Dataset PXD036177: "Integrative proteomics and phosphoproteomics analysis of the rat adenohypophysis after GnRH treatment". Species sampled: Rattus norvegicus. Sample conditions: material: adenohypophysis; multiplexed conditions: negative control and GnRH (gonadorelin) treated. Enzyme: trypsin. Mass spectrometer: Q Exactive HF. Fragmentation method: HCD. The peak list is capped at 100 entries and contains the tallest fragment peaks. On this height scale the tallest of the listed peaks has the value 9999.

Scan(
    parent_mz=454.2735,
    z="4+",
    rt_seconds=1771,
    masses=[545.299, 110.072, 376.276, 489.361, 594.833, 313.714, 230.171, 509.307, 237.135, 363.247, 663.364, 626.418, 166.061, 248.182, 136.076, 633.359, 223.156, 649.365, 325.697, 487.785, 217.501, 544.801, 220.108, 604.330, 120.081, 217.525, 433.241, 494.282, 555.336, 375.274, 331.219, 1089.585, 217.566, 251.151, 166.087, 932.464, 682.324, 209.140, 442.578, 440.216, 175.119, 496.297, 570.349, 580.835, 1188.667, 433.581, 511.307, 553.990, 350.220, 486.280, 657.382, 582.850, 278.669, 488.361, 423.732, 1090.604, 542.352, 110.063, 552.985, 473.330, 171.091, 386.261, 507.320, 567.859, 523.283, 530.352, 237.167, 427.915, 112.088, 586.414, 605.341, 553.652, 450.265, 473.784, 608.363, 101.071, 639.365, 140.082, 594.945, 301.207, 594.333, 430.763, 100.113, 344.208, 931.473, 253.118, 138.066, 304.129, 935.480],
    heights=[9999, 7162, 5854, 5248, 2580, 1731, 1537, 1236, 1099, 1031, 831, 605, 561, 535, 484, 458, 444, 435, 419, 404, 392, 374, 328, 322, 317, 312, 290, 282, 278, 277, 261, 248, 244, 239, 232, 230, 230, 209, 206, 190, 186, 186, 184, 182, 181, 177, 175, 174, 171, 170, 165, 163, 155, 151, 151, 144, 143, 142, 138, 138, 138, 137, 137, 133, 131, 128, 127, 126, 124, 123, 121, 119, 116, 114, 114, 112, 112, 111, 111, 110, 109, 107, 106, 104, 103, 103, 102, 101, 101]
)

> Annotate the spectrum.
110.072 imm H | 112.088 imm R-NH3 | 136.076 imm Y | 209.140 internal-VH-CO | 223.156 internal-HI-CO | 230.171 whole tag | 237.135 internal-VH | 251.151 internal-HI | 313.714 y3²⁺ | 325.697 b3²⁺ | 331.219 b1 | 350.220 internal-VHI | 363.247 y4²⁺ | 376.276 y1 | 430.763 b5²⁺ | 440.216 internal-PLND | 442.578 b9³⁺ | 487.785 b6²⁺ | 489.361 y2 | 494.282 b2 | 545.299 b7²⁺ | 582.850 y8²⁺ | 594.833 b8²⁺ | 626.418 y3 | 633.359 b3-NH3 | 663.364 b9²⁺ | 1089.585 b7 | 1188.667 b8

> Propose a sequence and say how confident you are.
1. (+229.16)-TYRPLNDVHIK(+229.16) (confidence 99%)

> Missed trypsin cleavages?
No missed cleavages.